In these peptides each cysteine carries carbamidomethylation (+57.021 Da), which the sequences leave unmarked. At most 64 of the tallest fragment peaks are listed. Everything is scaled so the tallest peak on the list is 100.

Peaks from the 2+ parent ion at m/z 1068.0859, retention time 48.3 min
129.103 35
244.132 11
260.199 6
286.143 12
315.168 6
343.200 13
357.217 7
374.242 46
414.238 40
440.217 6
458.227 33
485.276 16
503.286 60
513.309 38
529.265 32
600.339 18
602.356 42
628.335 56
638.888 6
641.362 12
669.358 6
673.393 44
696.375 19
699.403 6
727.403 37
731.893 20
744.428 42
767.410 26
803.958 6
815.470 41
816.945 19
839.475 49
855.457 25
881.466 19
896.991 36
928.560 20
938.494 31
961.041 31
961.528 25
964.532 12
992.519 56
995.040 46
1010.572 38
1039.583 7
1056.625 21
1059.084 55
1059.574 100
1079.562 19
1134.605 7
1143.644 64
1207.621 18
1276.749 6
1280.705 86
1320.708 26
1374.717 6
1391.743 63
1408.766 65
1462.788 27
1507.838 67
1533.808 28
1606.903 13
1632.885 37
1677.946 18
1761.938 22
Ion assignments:
* 1059.574 = p-NH3^2+
* 1280.705 = y12
* 1507.838 = y14
* 1408.766 = y13
* 1143.644 = y11
* 1391.743 = b13
* 503.286 = y4
* 992.519 = b9
* 628.335 = b6
* 1059.084 = p-H2O^2+
* 839.475 = y16^2+
* 995.040 = b19^2+
* 374.242 = y3
* 673.393 = y6
* 744.428 = y7
* 602.356 = y5
* 815.470 = y8
* 414.238 = VKDA internal
* 1010.572 = y19^2+
* 727.403 = b7
* 1632.885 = b16
* 896.991 = y17^2+
* 129.103 = y1-H2O
* 458.227 = b4
* 529.265 = b5
* 961.041 = y18^2+
* 938.494 = b18^2+
* 1533.808 = b15
* 1462.788 = b14
* 1320.708 = b12
* 767.410 = b15^2+
* 855.457 = b8
* 1761.938 = b17
* 1056.625 = y10
* 928.560 = y9
* 731.893 = b14^2+
* 1079.562 = b10
* 881.466 = b17^2+
* 696.375 = b13^2+
* 816.945 = b16^2+
* 600.339 = a6
* 1207.621 = b11
* 1677.946 = y16
* 485.276 = y4-H2O
* 1606.903 = y15
* 343.200 = b3
* 964.532 = a9
* 286.143 = DAV internal
* 244.132 = KD internal
* 1039.583 = y10-NH3
* 357.217 = y3-NH3
* 440.217 = b4-H2O
* 1374.717 = b13-NH3
* 260.199 = y2
* 803.958 = y15^2+
* 315.168 = KDA internal
Interpretation: DVKDAVVQHSQLAAAVENLK
Assignment confidence: 0.99
Mods: none; Chemical formula: C92H155N27O31; Theoretical neutral mass: 2134.1382 Da; Backbone bonds with an ion: 19 of 19; From protein: Exocyst complex component 3 (EXOC3, O60645); Precursor neutral mass: 2134.157 Da

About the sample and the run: The biological source of the sample is Homo sapiens. The digestion used trypsin. Method used for fragmentation: HCD.